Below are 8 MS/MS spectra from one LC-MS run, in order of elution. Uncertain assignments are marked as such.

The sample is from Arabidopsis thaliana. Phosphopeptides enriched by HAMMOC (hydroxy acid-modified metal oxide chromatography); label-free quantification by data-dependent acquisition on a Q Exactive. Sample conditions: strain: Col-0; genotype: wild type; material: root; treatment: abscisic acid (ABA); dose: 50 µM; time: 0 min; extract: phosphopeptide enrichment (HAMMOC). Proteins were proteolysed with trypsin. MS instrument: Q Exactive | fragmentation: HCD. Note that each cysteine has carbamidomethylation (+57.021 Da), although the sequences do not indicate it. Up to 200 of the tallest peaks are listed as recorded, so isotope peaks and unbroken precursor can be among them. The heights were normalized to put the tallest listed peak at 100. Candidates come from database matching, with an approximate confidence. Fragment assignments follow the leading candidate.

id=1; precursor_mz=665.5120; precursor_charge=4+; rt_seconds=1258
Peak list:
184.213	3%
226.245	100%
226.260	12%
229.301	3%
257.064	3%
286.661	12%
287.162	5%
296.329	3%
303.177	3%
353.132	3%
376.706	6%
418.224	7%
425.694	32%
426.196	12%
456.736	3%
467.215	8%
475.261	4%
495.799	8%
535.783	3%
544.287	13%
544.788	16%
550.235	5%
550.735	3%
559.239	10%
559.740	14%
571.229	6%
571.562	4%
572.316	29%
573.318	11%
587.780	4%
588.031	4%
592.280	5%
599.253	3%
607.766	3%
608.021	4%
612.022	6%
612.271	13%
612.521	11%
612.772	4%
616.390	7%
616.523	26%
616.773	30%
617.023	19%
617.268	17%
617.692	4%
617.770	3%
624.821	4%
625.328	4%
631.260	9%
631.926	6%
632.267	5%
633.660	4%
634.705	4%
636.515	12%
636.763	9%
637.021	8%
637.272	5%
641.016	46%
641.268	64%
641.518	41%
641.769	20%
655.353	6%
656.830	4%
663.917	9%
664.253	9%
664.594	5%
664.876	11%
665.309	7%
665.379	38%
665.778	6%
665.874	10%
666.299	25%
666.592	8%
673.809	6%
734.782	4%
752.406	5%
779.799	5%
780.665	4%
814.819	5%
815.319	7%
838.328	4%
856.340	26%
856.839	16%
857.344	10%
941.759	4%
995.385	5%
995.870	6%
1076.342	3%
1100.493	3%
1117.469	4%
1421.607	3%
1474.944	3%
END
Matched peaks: -
Peptide call: not identified

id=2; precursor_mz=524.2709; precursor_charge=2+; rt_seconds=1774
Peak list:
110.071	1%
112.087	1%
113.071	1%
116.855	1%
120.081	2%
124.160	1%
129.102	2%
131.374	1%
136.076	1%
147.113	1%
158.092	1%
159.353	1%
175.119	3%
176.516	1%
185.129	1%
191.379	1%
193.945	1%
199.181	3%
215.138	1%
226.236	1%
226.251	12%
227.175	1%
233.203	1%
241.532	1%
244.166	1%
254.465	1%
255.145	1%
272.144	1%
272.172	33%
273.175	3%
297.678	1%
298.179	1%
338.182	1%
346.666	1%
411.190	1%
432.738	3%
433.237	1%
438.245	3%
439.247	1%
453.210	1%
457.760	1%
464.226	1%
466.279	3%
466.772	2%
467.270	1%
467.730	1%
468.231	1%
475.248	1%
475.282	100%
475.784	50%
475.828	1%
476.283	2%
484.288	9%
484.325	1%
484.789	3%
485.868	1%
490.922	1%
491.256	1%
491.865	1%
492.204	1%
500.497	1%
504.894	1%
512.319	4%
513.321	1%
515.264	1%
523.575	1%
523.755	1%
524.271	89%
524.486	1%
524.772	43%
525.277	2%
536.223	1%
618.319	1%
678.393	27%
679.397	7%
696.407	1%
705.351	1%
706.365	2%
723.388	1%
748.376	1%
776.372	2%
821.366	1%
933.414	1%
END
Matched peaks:
ion	m/z
y1 +R	175.119
y2 +P	272.172
y4 +PS[+79.9663]	536.223
y5^2 +R	346.666
y6 +E	821.366
y6^2	411.190
y7^2 +L	467.730
b2 +LL	227.175
b4 +ER	512.319
b6 +PS[+79.9663]	776.372
y1-NH3	158.092
y2-NH3	255.145
y4-H3PO4	438.245
y5-H3PO4^2	297.678
y6-H3PO4	723.388
b6-H3PO4	678.393
a2	199.181
a4	484.325
a6	748.376
precursor-H3PO4^2	475.282
precursor-H2O^2	515.264
precursor^2	524.271
imm R-NH3	112.087
y2 isotope	273.175
y5-H3PO4^2 isotope	298.179
y4-H3PO4 isotope	439.247
y7^2 isotope	468.231
precursor-H3PO4^2 isotope	475.784
precursor-H3PO4^2 2nd isotope	476.283
b4 isotope	513.321
precursor^2 isotope	524.772
precursor^2 2nd isotope	525.277
b6-H3PO4 isotope	679.397
Peptide call: LLERPS[+79.9663]PR [90%]

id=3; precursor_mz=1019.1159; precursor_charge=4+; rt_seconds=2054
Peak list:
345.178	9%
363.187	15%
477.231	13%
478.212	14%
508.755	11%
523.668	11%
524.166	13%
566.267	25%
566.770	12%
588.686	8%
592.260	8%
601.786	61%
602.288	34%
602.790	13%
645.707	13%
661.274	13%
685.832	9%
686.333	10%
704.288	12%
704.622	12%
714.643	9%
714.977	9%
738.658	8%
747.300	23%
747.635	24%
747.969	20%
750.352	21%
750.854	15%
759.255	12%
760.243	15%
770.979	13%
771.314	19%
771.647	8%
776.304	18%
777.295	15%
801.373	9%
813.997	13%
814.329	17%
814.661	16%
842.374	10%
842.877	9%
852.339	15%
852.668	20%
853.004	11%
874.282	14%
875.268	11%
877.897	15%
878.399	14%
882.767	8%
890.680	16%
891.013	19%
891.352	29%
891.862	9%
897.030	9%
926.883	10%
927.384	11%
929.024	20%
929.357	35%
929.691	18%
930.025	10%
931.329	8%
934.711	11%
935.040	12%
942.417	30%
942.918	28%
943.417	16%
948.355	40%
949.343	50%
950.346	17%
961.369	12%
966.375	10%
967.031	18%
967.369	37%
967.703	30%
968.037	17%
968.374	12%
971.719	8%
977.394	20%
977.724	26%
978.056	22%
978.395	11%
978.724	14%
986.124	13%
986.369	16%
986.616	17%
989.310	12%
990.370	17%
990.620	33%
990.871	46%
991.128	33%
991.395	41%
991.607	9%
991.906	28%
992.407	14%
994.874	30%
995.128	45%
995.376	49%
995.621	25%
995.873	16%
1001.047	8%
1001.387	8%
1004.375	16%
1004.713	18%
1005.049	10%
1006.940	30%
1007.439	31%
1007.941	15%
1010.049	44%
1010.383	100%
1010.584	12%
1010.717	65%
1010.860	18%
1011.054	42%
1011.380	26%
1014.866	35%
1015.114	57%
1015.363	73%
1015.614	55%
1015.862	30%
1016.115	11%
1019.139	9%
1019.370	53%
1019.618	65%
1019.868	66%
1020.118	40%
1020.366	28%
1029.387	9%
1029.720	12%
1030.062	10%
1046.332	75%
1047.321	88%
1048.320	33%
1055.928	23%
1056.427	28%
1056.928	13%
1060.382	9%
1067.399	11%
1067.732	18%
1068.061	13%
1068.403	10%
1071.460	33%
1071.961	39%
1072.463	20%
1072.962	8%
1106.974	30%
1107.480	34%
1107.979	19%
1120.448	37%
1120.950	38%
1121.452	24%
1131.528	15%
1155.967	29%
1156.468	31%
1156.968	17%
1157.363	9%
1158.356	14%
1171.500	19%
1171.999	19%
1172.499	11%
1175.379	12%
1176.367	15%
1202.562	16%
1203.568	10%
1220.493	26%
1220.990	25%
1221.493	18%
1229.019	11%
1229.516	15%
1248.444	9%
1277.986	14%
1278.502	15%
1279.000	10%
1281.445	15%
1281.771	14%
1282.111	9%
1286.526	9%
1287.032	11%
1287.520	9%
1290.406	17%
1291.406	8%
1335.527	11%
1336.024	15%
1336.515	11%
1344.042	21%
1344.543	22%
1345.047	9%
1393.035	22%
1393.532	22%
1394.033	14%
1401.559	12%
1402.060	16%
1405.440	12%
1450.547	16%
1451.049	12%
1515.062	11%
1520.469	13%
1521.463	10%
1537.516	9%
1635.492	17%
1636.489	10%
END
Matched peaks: -
Peptide call: no peptide assigned

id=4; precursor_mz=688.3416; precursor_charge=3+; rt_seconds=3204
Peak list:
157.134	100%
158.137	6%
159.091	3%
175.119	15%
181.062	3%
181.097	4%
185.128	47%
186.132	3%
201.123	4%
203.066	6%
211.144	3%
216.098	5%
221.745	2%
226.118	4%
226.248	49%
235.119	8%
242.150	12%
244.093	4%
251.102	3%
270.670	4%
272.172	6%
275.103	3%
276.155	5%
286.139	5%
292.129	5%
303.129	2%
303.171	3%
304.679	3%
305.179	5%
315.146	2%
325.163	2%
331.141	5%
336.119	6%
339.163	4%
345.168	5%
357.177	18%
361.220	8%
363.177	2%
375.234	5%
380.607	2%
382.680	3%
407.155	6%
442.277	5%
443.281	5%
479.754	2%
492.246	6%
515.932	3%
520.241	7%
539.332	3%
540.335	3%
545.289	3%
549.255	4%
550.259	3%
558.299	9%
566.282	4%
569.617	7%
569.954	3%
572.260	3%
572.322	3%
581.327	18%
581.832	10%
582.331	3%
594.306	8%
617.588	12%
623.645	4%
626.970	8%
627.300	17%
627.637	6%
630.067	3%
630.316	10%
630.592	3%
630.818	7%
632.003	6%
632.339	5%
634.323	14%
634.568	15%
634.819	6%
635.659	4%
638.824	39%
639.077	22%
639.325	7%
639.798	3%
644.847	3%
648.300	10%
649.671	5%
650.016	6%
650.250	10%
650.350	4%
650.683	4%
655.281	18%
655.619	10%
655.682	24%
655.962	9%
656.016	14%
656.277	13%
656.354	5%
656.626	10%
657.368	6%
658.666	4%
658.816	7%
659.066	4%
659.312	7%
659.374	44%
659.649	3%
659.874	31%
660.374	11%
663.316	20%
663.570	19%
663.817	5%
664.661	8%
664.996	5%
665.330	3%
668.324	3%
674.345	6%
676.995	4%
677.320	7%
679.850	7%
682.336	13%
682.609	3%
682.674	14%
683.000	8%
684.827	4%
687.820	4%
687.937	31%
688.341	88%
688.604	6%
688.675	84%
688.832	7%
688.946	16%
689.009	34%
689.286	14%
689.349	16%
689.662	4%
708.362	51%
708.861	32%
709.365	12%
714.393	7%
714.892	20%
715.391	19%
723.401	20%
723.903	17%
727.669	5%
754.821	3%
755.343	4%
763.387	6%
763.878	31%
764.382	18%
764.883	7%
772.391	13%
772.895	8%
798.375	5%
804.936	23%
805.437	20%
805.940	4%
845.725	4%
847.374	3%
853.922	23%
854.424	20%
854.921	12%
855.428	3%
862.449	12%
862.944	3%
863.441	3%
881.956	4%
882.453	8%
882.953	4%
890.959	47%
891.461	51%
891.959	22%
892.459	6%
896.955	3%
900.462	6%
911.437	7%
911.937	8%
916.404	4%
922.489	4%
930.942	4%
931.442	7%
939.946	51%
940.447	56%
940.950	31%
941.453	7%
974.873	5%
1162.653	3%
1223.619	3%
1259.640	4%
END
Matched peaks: -
Peptide call: no confident match

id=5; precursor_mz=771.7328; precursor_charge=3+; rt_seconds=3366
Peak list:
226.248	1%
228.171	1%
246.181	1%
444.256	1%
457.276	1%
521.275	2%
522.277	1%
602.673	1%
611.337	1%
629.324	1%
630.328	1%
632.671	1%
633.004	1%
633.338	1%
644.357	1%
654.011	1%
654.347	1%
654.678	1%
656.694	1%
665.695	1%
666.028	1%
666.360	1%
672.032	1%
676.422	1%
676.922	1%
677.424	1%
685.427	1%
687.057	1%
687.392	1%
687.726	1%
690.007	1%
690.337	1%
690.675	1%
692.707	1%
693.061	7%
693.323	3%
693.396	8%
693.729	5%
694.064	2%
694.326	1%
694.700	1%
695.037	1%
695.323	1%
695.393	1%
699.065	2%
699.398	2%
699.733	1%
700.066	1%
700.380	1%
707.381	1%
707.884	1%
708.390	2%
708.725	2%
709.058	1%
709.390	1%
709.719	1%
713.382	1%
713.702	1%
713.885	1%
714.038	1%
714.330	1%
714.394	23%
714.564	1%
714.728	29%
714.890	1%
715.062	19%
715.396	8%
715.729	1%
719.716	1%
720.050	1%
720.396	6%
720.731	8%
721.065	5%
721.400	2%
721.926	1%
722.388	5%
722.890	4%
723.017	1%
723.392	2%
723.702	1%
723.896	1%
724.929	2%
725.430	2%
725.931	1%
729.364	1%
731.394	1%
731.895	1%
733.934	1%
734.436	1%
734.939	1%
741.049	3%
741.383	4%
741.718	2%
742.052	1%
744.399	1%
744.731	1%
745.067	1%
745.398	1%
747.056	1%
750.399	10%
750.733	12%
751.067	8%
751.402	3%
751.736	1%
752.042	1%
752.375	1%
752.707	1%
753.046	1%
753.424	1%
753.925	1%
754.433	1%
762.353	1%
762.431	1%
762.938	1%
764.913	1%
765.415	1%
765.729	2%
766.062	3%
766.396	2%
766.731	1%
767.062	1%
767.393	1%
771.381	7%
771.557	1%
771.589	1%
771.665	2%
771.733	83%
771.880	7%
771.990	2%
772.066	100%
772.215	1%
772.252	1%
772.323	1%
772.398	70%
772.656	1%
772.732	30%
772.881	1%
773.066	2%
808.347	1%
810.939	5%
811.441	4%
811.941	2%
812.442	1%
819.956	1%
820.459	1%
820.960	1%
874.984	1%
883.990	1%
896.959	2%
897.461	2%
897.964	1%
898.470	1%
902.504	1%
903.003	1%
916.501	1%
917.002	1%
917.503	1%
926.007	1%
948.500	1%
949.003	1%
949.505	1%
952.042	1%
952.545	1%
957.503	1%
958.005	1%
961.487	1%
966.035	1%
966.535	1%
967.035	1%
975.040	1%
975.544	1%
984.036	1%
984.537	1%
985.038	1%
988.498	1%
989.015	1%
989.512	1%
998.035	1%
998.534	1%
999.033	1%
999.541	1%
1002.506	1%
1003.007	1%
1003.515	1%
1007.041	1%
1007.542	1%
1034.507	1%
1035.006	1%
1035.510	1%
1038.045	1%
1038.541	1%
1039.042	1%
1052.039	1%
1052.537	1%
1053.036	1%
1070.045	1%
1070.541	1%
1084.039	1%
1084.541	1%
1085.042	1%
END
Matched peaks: -
Peptide call: not identified

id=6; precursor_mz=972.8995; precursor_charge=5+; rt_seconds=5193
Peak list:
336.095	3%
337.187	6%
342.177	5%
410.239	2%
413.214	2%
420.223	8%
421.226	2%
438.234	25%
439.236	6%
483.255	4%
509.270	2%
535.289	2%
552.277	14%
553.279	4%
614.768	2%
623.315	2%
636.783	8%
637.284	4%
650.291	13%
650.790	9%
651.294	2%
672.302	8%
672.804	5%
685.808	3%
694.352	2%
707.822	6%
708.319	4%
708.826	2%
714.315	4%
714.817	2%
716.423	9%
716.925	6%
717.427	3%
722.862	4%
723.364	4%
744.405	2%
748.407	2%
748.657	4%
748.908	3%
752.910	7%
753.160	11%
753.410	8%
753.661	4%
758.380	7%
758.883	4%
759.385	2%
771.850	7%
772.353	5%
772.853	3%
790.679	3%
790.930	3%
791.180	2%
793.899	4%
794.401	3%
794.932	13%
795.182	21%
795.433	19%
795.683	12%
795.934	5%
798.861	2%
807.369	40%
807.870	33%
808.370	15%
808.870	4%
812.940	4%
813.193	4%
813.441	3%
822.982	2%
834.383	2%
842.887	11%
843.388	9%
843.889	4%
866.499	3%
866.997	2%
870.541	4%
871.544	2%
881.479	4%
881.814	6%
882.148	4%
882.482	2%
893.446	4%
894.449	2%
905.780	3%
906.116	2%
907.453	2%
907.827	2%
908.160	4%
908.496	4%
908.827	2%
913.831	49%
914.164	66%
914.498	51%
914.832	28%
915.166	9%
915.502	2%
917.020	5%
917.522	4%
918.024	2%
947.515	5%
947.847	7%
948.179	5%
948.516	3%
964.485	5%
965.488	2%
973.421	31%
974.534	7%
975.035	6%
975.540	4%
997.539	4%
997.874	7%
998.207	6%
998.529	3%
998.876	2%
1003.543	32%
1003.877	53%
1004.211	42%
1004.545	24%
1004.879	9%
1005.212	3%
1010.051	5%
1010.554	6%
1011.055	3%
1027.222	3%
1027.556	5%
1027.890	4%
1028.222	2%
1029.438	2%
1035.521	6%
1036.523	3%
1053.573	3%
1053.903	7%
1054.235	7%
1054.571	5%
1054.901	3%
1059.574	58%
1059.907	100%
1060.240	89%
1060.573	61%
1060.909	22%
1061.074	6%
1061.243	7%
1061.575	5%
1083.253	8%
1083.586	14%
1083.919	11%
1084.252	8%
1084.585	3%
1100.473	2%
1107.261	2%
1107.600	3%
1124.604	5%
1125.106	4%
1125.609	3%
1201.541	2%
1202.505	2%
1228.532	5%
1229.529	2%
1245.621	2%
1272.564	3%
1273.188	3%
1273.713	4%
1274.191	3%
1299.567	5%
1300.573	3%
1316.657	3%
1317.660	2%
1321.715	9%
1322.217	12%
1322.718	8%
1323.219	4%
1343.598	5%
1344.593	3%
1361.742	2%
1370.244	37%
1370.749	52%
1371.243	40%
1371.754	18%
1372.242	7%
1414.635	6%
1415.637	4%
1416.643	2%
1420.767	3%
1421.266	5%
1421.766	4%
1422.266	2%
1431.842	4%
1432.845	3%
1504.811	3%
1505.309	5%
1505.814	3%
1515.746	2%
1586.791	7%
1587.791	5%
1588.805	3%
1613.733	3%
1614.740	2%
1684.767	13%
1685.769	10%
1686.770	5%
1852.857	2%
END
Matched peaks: -
Peptide call: unknown

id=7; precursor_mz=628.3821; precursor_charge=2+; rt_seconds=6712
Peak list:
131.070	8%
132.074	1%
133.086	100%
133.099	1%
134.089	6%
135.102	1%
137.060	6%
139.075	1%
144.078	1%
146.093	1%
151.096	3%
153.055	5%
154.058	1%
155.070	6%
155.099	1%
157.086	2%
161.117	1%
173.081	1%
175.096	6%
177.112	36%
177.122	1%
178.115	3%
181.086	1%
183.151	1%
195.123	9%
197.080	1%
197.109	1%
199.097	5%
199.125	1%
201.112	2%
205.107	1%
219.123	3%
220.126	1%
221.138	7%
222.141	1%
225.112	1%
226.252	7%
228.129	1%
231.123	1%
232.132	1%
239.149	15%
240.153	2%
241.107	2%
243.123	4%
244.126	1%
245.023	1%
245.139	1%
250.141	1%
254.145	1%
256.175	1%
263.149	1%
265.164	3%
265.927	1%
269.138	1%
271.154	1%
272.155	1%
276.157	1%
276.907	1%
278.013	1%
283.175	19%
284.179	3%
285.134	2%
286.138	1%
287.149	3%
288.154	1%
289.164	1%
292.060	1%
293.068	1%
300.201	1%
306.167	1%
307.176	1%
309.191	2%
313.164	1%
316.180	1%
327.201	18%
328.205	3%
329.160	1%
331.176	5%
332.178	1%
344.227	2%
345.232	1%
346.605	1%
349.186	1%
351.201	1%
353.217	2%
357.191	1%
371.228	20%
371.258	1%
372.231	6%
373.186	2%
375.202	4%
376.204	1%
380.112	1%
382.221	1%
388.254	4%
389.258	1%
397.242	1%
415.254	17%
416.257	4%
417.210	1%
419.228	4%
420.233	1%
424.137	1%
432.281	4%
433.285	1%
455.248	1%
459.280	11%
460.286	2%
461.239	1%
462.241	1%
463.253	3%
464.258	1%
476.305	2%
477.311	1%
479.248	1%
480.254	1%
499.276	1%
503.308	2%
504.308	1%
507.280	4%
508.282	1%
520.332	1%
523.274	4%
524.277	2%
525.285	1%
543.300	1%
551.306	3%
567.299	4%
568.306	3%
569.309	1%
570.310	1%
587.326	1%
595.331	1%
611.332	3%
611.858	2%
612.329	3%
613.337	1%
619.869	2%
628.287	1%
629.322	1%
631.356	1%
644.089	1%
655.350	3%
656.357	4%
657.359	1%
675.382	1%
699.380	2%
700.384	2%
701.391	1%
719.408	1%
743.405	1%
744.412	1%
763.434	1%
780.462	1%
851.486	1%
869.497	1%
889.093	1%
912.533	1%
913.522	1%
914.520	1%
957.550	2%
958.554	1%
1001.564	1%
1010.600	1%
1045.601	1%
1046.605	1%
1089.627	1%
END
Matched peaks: -
Peptide call: no reliable match

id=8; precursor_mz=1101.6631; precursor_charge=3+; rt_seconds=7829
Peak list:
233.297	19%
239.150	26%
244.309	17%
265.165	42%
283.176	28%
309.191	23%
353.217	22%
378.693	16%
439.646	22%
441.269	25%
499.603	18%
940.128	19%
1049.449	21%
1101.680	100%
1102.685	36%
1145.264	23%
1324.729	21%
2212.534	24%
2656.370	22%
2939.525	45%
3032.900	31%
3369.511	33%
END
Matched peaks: -
Peptide call: no reliable match